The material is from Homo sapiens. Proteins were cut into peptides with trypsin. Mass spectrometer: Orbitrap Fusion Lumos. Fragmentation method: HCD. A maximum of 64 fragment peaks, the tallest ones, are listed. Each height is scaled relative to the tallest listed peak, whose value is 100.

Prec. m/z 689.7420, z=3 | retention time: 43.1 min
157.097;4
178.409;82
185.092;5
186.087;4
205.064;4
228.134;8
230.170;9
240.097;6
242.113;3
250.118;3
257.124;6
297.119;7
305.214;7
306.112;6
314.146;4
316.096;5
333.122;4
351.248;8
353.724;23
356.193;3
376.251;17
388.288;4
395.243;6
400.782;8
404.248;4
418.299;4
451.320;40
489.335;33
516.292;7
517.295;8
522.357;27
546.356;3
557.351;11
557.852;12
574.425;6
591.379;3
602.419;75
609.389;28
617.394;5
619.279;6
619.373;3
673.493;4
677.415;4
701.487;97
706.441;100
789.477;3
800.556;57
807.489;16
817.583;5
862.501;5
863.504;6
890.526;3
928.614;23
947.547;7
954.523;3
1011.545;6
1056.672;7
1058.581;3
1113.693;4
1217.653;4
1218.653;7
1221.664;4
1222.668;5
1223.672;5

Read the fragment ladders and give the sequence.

The precursor has m/z 689.7420 and charge 3+, which gives a neutral mass of 2066.204 Da.

For the y series, read from the C-terminus and start from water plus a proton (19.018):
y1 451.320: +432.302 = K(+304.21)
y2 522.357: +71.037 = A
y3 609.389: +87.032 = S
y4 706.441: +97.052 = P
y5 807.489: +101.048 = T
y6 954.523: +147.034 = M(+15.99)
y7 1011.545: +57.022 = G
From the last y ion up to MH+: 1055.67 = an unread stretch

b ladder, read from the N-terminal end, beginning with a proton (1.007):
b1 376.251: +375.244 = A with the terminal +304.21
b2 489.335: +113.084 = L/I
b3 602.419: +113.084 = L/I
b4 701.487: +99.068 = V
b5 800.556: +99.069 = V
b6 928.614: +128.058 = Q
b7 1056.672: +128.058 = Q
b8 1113.693: +57.021 = G

Assigned peptide (+304.21)-ALIVVQQGM(+15.99)TPSAK(+304.21), theoretical mass 2066.205 Da. The mass differences alone cannot distinguish L from I.

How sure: high
Interpreted peaks: y1 +K(+304.21) 451.320, y2 +A 522.357, y3 +S 609.389, y4 +P 706.441, y4++ 353.724, y5 +T 807.489, y5++ 404.248, y6 +M(+15.99) 954.523, y7 +G 1011.545, b1 +(+304.21)-A 376.251, b2 +L 489.335, b3 +I 602.419, b4 +V 701.487, b5 +V 800.556, b6 +Q 928.614, b7 +Q 1056.672, b8 +G 1113.693, y3-H2O 591.379, y5-H2O 789.477, y5-H2O++ 395.243, y6-CH4SO 890.526, y7-CH4SO 947.547, a3 574.425, a4 673.493, internal PS-CO 157.097, internal PS 185.092, internal QG 186.087, internal GM(+15.99) 205.064, internal VQ 228.134, internal QQ 257.124, internal GM(+15.99)T 306.112, internal QQG 314.146, internal QGM(+15.99) 333.122, internal VQQ 356.193, tag ion 305.214